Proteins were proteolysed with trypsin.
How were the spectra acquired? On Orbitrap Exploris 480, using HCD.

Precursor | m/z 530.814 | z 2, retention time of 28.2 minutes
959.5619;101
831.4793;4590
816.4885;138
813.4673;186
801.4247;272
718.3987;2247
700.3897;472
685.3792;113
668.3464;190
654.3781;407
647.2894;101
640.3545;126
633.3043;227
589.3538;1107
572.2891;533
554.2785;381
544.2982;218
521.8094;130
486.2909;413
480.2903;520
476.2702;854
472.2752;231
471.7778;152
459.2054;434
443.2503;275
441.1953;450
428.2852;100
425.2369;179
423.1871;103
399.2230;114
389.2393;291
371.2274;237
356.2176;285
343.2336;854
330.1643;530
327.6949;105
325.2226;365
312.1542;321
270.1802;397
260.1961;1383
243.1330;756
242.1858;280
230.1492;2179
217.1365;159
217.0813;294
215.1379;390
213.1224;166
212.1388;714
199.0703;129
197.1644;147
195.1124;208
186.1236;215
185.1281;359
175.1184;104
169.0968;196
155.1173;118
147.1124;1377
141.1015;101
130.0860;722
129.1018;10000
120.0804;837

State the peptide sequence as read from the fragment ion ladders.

Since the precursor at m/z 530.814 has charge 2+, its neutral mass is 1059.613 Da.

y ladder (C-terminus first), start = water + proton (19.018):
y1 147.1124: +128.0946 = K
y2 260.1961: +113.0837 = L/I
y3 389.2393: +129.0432 = E
y4 476.2702: +87.0309 = S
y5 589.3538: +113.0836 = L/I
y6 718.3987: +129.0449 = E
y7 831.4793: +113.0806 = L/I
Mass difference, last y ion to MH+: 229.14 = possibly K + T (order not shown)

For the b series, read from the N-terminus and start from a proton (1.007):
b2 230.1492: +229.1419 = possibly K + T (order not shown)
b3 343.2336: +113.0844 = L/I
b4 472.2752: +129.0416 = E

From these steps alone: <gap 229.1419>LELSELK. Any L could be I.

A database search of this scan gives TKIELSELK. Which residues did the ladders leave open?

The gap of 229.1419 is TK, calculated 229.143.
Calculated mass 1059.618 Da; observed 1059.613 Da.

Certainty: 99%
Identified fragments:
129.1018,y1-H2O+
130.0860,y1-NH3+
147.1124,y1+
199.0703,SE-H2O internal
212.1388,b2-H2O+
213.1224,b2-NH3+
215.1379,IE-CO internal
217.0813,SE internal
230.1492,b2+
242.1858,y2-H2O+
243.1330,IE internal
260.1961,y2+
312.1542,ELS-H2O internal
325.2226,b3-H2O+
327.6949,b6-H2O++
330.1643,ELS internal
343.2336,b3+
356.2176,IEL internal
371.2274,y3-H2O+
389.2393,y3+
443.2503,IELS internal
459.2054,ELSE internal
471.7778,y8-NH3++
472.2752,b4+
476.2702,y4+
480.2903,y8++
521.8094,precursor-H2O++
589.3538,y5+
654.3781,b6-H2O+
700.3897,y6-H2O+
718.3987,y6+
813.4673,y7-H2O+
831.4793,y7+